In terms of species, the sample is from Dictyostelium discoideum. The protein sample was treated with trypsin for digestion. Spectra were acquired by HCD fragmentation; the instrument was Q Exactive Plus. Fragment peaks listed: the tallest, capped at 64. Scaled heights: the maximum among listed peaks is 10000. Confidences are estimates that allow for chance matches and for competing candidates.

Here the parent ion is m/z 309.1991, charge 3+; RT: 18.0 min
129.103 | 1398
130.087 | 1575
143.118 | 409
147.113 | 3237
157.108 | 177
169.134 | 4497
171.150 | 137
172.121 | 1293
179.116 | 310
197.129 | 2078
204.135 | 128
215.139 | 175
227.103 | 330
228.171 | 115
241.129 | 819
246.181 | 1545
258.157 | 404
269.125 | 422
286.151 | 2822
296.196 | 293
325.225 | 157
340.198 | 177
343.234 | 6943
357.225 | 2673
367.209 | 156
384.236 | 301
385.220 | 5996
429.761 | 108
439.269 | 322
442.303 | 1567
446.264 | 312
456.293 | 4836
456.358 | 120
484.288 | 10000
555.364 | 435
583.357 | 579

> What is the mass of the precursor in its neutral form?
Result 924.575 Da; calc: (m/z − 1.00728) × 3.

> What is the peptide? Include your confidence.
REVVVPVK
Chance of being right: 99%

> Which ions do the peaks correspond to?
129.10 = y1-H2O | 130.09 = y1-NH3 | 147.11 = y1 | 169.13 = internal VP-CO | 172.12 = y3 2+ | 197.13 = internal VP | 228.17 = y2-H2O | 246.18 = y2 | 258.16 = a2 | 269.13 = b2-NH3 | 286.15 = b2 | 296.20 = internal VVP | 325.23 = y3-H2O | 343.23 = y3 | 357.23 = a3 | 367.21 = b3-H2O | 385.22 = b3 | 442.30 = y4 | 456.29 = a4 | 484.29 = b4 | 555.36 = a5 | 583.36 = b5